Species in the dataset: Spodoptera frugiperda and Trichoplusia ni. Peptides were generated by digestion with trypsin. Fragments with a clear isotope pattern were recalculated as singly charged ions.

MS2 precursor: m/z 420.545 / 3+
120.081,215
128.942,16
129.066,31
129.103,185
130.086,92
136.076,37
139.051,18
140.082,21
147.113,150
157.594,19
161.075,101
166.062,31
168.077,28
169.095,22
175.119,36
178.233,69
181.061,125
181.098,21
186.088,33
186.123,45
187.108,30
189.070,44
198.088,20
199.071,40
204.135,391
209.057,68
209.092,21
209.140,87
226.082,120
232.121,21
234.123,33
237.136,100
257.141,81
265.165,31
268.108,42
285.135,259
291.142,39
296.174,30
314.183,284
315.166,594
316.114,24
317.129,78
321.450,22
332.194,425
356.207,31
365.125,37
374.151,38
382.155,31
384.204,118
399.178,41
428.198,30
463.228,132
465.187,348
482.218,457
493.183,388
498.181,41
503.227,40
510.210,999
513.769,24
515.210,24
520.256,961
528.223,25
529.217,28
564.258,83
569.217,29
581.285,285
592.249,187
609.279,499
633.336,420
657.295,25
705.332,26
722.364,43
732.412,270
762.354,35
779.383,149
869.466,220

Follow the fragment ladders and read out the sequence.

Precursor: m/z 420.545; charge: 3+; neutral mass: 1258.613 Da.

The y ladder begins at 19.018 (water plus a proton) and is read from the C-terminus:
y1 147.113: +128.095 = K
y2 204.135: +57.022 = G
y3 332.194: +128.059 = Q
y4 463.228: +131.034 = M
y5 520.256: +57.028 = G
y6 633.336: +113.080 = L/I
y7 732.412: +99.076 = V
y8 869.466: +137.054 = H
Remainder from the last y ion to MH+: 390.15 = an unresolved gap

Sequence with mass gaps: {390.15}HVLGMQGK. L is written for L/I.

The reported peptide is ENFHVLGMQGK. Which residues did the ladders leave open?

The gap of 390.15 is ENF, calculated 390.154.
The peptide's calculated mass is 1258.613 Da.

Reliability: 99%
What each peak is: immonium F at 120.081; y1-H2O at 129.103; y1-NH3 at 130.086; y1 at 147.113; internal GM-CO at 161.075; internal QG at 186.088; y2-H2O at 186.123; y2-NH3 at 187.108; internal GM at 189.070; y2 at 204.135; internal HV-CO at 209.140; b2-H2O at 226.082; y4^2+ at 232.121; internal HV at 237.136; internal FH-CO at 257.141; internal FH at 285.135; y3-H2O at 314.183; y3-NH3 at 315.166; internal GMQ at 317.129; y3 at 332.194; internal GMQG at 374.151; internal FHV at 384.204; internal NFH at 399.178; y4 at 463.228; y5-NH3 at 503.227; b4-H2O at 510.210; y5 at 520.256; b4 at 528.223; b5-H2O at 609.279; y6 at 633.336; b6-H2O at 722.364; y7 at 732.412; b7-H2O at 779.383; y8 at 869.466